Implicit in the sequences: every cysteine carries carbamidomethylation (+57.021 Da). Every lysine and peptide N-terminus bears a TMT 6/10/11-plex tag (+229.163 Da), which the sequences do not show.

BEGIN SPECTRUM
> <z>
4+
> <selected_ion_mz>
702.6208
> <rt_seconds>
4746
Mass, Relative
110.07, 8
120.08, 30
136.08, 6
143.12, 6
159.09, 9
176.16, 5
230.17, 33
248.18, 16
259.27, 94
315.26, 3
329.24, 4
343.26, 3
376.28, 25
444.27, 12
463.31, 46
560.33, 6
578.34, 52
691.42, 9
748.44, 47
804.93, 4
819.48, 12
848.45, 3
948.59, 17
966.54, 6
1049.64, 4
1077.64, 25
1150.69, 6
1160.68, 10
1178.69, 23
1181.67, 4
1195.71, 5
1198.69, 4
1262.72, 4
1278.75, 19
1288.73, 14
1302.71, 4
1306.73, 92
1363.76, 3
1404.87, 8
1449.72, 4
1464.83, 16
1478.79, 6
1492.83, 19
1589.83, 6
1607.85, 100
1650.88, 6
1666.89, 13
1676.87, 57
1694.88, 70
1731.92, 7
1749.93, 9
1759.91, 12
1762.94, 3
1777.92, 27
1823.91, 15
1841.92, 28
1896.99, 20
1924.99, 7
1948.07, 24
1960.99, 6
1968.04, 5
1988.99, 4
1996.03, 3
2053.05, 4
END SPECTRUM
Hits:
  VDFKETQWDSM[+15.9949]FAGLN[+0.9840]SK (prob. 0.99)
Modified residues: oxidation on M11 and deamidation on N16 | Formula: C118[13C]12H198N25[15N]3O38S | Theoretical neutral mass: 2806.4456 Da | Precursor mass error: +3.0 ppm | Share of listed intensity explained: 66% | Protein match: L-cystine-binding protein TcyA (tcyA, P42199) | Residues: 87-104 | Precursor neutral mass: 2806.454 Da
Labelled peaks: 120.08 imm. F, 159.09 imm. W, 230.17 whole tag, 329.24 b1, 376.28 y1, 444.27 b2, 463.31 y2, 560.33 y3-H2O, 578.34 y3, 691.42 y4, 748.44 y5, 819.48 y6, 948.59 b4, 966.54 y7, 1049.64 a5, 1077.64 b5, 1150.69 a6, 1160.68 b6-H2O, 1178.69 b6, 1288.73 b7-H2O, 1464.83 a8, 1492.83 b8, 1589.83 b9-H2O, 1607.85 b9, 1666.89 a10, 1676.87 b10-H2O, 1694.88 b10, 1777.92 b11-CH4SO, 1823.91 b11-H2O, 1841.92 b11, 1924.99 b12-CH4SO, 1960.99 a12, 1988.99 b12, 1996.03 b13-CH4SO, 2053.05 b14-CH4SO

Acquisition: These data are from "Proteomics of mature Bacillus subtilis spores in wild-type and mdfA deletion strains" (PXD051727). Derived from Bacillus subtilis PY79. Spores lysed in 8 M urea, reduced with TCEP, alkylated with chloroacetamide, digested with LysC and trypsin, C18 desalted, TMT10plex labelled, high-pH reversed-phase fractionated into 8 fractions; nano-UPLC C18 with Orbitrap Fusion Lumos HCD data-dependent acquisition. Conditions of this sample: strain: PY79; material: mature spores; extract: high pH reversed-phase peptide fraction; fraction: 5. Enzyme used for proteolysis: trypsin.